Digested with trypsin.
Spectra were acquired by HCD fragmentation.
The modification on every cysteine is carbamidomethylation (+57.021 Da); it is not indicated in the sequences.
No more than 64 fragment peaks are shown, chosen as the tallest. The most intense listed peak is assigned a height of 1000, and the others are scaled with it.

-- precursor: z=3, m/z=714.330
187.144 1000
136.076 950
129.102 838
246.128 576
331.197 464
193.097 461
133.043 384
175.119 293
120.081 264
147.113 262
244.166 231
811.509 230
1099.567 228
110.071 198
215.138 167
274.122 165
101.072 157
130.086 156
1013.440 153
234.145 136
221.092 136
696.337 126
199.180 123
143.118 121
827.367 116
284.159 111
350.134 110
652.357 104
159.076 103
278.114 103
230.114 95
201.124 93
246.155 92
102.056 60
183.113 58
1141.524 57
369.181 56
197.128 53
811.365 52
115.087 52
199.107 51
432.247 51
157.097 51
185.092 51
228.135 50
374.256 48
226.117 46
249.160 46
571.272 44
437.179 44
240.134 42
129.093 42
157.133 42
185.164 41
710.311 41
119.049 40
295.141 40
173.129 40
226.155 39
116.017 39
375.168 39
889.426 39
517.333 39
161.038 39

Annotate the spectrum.
187.144 a(2), 136.076 immonium Y, 129.102 y(1)-H2O, 331.197 y(3), 133.043 immonium C(cam), 147.113 y(1), 215.138 b(2), 130.086 y(1)-NH3, 1013.440 y(9), 234.145 y(2), 827.367 y(14)^2, 350.134 internal YAD, 102.056 immonium E, 1141.524 y(10), 197.128 b(2)-H2O, 432.247 y(4), 157.097 y(3)-H2O^2, 571.272 y(10)^2, 710.311 y(12)^2, 375.168 b(3)

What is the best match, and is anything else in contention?
TLCIYADYKSDESYTPSK (prob. 99%)

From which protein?
Anaphase-promoting complex subunit 10 (ANAPC10, Q9UM13), residues 76 to 93.

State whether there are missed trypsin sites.
Missed cleavages: 1; C-terminal to K9.